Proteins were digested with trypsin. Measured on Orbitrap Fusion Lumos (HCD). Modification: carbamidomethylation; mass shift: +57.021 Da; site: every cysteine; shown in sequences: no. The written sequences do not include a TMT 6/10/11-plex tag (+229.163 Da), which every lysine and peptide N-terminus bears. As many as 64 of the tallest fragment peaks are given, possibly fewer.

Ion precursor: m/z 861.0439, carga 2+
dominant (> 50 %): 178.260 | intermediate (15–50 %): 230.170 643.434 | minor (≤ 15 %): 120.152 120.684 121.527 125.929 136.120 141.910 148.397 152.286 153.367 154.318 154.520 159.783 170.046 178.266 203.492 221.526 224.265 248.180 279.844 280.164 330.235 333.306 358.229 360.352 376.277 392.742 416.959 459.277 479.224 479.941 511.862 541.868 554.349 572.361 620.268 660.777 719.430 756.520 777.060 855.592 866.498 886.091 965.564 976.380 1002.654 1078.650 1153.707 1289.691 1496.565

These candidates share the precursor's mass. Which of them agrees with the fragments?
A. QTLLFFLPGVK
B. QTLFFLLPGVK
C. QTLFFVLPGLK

The peptide is QTLFFVLPGLK (C).

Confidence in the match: very strong
Fragment assignments:
cleaved tag: 230.170
a1: 330.235
b1: 358.229
y1: 376.277
b2: 459.277
b3-18: 554.349
b3: 572.361
y4: 643.434
b4: 719.430
y5: 756.520
y6: 855.592
b5: 866.498
b6: 965.564
y7: 1002.654
b7: 1078.650